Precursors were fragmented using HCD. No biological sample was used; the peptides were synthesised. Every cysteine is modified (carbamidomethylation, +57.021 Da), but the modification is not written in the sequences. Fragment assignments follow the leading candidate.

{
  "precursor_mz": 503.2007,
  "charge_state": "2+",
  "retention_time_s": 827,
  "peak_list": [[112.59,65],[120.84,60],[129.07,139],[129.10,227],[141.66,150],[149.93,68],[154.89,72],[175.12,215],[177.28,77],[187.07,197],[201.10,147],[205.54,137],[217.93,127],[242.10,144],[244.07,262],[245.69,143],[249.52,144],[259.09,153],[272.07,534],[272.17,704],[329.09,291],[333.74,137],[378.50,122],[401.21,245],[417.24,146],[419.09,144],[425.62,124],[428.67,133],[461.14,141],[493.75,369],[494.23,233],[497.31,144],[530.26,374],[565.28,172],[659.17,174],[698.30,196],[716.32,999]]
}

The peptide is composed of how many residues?
The peptide has 8 residues.

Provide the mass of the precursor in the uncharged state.
1004.387 Da. Working: subtract the proton mass 1.00728 from the m/z, then multiply by 2.

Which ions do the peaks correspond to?
175.12 -> y1 +R | 272.17 -> y2 +P | 401.21 -> y3 +E | 530.26 -> y4 +E | 716.32 -> y6 +GE | 698.30 -> y6-H2O | 272.07 -> b2-H2O | 329.09 -> b3-H2O | 187.07 -> int GE | 259.09 -> int EE

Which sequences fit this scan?
ECGEEEPR
Confidence: near certain
Could also be: none

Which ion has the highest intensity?
For m/z 716.32, the assignment is y6: the last 6 residues (GEEEPR), charge 1+.

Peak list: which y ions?
y1, y2, y3, y4 and y6.

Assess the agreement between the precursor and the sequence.
The theoretical m/z is 503.2007, which gives an error of -0.1 ppm.